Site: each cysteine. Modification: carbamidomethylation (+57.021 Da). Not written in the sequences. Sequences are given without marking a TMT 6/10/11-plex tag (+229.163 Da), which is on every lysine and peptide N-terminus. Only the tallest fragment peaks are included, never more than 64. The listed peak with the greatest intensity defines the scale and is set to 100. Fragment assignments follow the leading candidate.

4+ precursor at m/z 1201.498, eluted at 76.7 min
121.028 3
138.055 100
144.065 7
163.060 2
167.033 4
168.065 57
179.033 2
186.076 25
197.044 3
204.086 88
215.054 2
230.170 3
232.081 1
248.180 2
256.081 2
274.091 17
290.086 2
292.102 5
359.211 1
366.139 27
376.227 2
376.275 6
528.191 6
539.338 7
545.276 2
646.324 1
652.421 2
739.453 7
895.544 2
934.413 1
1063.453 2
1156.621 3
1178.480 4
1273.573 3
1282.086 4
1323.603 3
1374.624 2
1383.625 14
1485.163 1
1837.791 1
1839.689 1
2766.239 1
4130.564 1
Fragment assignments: y1 +K 376.275, y2 +Y 539.338, y3 +L 652.421, y4 +S 739.453, y6 +GV 895.544, y8 +TC 1156.621, b1 +E 359.211, b3 +GE 545.276, b4 +T 646.324, b7 +CGA 934.413, b8 +E 1063.453, b9 +D 1178.480, ox HexNAc fragment 138.055, ox HexNAc fragment 144.065, ox HexNAc-2H2O 168.065, ox HexNAc-H2O 186.076, ox HexNAc 204.086, ox NeuAc-H2O 274.091, ox NeuAc 292.102, ox HexHexNAc 366.139, ox Hex2HexNAc 528.191, Y0(2+) 1282.086, Y1(2+) 1383.625, Y2(2+) 1485.163, Y1 2766.239, tag ion 230.170
Best hit: EGETCGAEDN[Glycan:HexNAc4Hex7NeuAc1]DTCGVSLYK with an M+2 precursor
P(correct): 0.90
Alternative assignments: none close
Modified residues: an N-glycan of composition HexNAc4Hex7NeuAc1 on N10
Formula: C184[13C]8H308N30[15N]2O104S2
Share of listed intensity explained: 92%
Backbone bonds with an ion: 12 of 18
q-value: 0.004
Source protein: Fibulin-2 (Fbln2, P37889)
Species: Mus musculus
Observed mass: 4801.963 Da (M+2 peak)
Order taken from the database: G2-E3, C5-A7, N10-D11, T12-C13, G14-V15

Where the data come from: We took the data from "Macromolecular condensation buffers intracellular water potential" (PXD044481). Sampled organism(s): Mus musculus. Sample details: material: primary lung fibroblasts; tmt channels: control, hypoosmotic, hyperosmotic, low temperature, high temperature (duplicates) mixed in one run. The proteins underwent trypsin digestion. Acquired on Q Exactive with HCD.